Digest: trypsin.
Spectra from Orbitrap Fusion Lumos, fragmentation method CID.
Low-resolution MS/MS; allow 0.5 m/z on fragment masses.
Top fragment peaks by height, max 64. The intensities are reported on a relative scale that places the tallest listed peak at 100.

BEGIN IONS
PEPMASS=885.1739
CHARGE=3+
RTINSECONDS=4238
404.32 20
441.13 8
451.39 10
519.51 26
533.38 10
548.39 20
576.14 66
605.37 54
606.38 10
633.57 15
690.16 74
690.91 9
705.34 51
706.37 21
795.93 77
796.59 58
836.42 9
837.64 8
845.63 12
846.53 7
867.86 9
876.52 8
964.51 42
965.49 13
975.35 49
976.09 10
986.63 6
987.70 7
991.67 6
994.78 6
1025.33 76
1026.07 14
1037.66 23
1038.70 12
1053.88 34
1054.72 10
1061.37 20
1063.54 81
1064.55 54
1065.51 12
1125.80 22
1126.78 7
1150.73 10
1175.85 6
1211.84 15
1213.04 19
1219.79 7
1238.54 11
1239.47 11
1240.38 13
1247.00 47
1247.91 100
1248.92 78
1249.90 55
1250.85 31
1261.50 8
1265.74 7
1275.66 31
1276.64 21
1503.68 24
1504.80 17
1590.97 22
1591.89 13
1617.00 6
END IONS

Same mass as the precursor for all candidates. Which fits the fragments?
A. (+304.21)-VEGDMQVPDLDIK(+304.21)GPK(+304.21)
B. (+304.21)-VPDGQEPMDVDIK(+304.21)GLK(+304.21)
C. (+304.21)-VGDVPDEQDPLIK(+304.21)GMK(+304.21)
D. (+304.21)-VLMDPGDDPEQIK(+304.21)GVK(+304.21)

Answer A: (+304.21)-VEGDMQVPDLDIK(+304.21)GPK(+304.21). Tally of matched b and y ions: 27 for A, 5 for B, 4 for C and 4 for D.

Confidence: almost certain, 99%
Explained peaks:
404.32 → b1
451.39 → y1
519.51 → y4^2
533.38 → b2
548.39 → y2
576.14 → y5^2
605.37 → y3
606.38 → y3 13C
633.57 → y6^2
690.16 → y7^2
705.34 → b4
706.37 → b4 13C
795.93 → y9^2
836.42 → b5
845.63 → y10^2
964.51 → b6
965.49 → b6 13C
975.35 → y12^2
1025.33 → b13^2
1037.66 → y4
1038.70 → y4 13C
1053.88 → b14^2
1061.37 → y14^2
1063.54 → b7
1064.55 → b7 13C
1125.80 → y15^2
1150.73 → y5
1265.74 → y6
1275.66 → b9
1276.64 → b9 13C
1503.68 → b11
1504.80 → b11 13C
1590.97 → y9
1591.89 → y9 13C